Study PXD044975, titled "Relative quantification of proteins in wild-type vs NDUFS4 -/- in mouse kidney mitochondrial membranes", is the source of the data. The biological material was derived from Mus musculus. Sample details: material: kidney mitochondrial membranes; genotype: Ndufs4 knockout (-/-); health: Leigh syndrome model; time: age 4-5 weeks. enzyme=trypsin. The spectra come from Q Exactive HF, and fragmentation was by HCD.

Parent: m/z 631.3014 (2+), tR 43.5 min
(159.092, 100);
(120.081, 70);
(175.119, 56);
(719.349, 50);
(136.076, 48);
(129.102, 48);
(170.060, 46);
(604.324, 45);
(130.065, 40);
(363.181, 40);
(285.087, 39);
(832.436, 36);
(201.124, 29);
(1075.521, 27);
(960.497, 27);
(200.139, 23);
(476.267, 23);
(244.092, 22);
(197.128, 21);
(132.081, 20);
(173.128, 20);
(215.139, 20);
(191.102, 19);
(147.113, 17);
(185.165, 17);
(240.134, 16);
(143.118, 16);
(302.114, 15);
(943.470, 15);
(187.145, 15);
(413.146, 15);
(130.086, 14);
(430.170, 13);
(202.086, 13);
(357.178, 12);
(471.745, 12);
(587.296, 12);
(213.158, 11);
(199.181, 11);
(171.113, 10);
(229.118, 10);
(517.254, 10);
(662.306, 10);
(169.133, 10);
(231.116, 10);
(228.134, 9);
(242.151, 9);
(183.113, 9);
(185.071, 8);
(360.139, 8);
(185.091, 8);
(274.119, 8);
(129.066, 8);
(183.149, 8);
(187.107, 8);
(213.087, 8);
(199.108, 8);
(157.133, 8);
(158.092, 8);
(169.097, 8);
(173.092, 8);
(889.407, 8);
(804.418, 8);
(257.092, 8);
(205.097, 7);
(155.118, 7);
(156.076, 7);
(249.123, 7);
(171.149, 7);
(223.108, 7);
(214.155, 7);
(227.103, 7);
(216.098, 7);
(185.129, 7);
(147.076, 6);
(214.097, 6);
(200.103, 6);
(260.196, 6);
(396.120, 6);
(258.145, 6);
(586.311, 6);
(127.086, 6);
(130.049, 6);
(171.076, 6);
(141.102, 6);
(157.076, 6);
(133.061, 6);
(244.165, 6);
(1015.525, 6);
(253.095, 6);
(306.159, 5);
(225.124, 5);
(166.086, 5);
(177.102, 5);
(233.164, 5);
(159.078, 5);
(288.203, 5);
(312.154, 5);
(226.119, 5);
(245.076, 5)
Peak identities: 175.119 is y1 | 306.159 is y2 | 363.181 is y3 | 476.267 is y4 | 604.324 is y5 | 719.349 is y6 | 832.436 is y7 | 960.497 is y8 | 1075.521 is y9 | 302.114 is b2 | 430.170 is b3 | 158.092 is y1-NH3 | 587.296 is y5-NH3 | 943.470 is y8-NH3 | 471.745 is y8-H2O²⁺ | 413.146 is b3-NH3 | 274.119 is a2 | 357.178 is int DQL | 159.092 is immonium W
Putative IDs:
1. WDQLDQLGMR 99%
Chemical formula: C54H84N16O17S
Calculated mass: 1260.5921 Da
Protein's organism: Mus musculus
Order not shown by the fragments: none